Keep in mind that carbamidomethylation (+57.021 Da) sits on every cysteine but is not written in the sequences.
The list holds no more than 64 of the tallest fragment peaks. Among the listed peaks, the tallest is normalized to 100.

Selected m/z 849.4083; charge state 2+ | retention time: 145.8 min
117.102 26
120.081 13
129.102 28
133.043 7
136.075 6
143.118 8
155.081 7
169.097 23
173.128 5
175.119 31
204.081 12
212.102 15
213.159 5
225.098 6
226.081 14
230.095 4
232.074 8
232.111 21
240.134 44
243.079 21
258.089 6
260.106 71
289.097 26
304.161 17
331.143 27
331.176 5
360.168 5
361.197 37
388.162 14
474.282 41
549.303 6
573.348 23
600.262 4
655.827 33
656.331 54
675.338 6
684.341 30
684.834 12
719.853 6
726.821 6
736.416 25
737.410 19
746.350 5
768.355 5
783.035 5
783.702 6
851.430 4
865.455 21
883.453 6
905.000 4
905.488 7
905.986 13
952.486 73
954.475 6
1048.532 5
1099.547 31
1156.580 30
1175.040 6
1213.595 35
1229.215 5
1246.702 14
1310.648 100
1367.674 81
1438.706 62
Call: VCAGPGGFSEYVLWR
Estimated confidence: very high
Chemical formula: C78H112N20O21S | Precursor mass error: -0.7 ppm | Matched intensity: 69% | Backbone bonds with an ion: 13 of 14 | Organism: Homo sapiens | Order not fixed by the main ion series: V1-C2
Peak annotations: {"120.08": "imm F", "133.04": "imm C(cam)", "136.08": "imm Y", "155.08": "int. GP", "175.12": "y1", "204.08": "int. CA-28", "212.10": "int. GPG", "213.16": "int. VL", "232.07": "int. CA", "232.11": "a2", "260.11": "b2", "289.10": "int. CAG", "331.14": "b3", "360.17": "a4", "361.20": "y2", "388.16": "b4", "474.28": "y3", "573.35": "y4", "655.83": "y11^2", "675.34": "y12-18^2", "684.34": "y12^2", "719.85": "y13^2", "736.42": "y5", "865.46": "y6", "952.49": "y7", "1099.55": "y8", "1156.58": "y9", "1213.60": "y10", "1310.65": "y11", "1367.67": "y12", "1438.71": "y13"}

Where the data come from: The biological material was derived from Homo sapiens. The sample: strain: K562; treatment: none (nuclear proteome); extract: nuclear extract, FASP digest; method: label-free, SAX fractionation; fraction: SAX pH 4. Fragmented using HCD.